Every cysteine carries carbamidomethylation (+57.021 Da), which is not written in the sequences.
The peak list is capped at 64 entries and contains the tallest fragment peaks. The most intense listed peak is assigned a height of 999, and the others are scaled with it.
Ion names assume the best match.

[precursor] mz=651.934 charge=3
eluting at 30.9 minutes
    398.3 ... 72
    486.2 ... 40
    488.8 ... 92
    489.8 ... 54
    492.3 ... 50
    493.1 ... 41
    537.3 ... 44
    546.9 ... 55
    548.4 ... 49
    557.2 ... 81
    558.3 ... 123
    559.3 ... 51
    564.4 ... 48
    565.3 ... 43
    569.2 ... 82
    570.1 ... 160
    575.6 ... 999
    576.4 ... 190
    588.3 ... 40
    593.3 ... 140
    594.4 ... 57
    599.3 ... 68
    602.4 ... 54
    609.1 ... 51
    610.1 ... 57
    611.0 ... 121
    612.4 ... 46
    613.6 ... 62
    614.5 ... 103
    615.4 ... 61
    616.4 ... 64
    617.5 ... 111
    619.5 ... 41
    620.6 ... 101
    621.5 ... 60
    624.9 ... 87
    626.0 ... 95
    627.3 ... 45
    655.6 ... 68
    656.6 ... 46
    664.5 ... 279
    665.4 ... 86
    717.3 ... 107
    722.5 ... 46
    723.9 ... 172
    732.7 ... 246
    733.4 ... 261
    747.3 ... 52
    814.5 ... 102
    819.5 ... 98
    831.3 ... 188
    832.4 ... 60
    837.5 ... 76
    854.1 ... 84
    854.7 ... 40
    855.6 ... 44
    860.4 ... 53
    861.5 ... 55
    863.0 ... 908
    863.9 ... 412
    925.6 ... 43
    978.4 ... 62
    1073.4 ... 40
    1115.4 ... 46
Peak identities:
mz,ion
486.2,y4
557.2,y5
717.3,y6
831.3,y7
978.4,y8
1115.4,y9
558.3,y9²⁺
664.5,y11²⁺
732.7,y12²⁺
814.5,y13²⁺
863.0,y14²⁺
575.6,y14³⁺
627.3,b5
488.8,b8²⁺
723.9,y12-H2O²⁺
832.4,y7 M+1
Leading candidate: NDPYHPDHFNCANCGK(+8)
Confidence: 0.99
Calculated monoisotopic mass: 1952.7774 Da
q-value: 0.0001
Protein: LIM and senescent cell antigen-like-containing domain protein 1 (LIMS1, P48059)
Residues: 151-166
Species: Homo sapiens
Observed mass: 1952.780 Da
Stretches of unproven order: N1-D2, P6-D7, N13-K16

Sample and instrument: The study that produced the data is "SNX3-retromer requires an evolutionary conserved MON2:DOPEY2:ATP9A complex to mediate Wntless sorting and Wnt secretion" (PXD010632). Sample species: Homo sapiens. Conditions of this sample: strain: RPE-1; material: cell lysate; extract: GFP nanotrap immunoprecipitation; silac channels: GFP (light), GFP-SNX3 (medium), GFP-SNX12 (heavy). The sample was digested using trypsin. Recorded with CID fragmentation (instrument: LTQ Orbitrap Velos). MS2 resolution: low (0.5 m/z tolerance).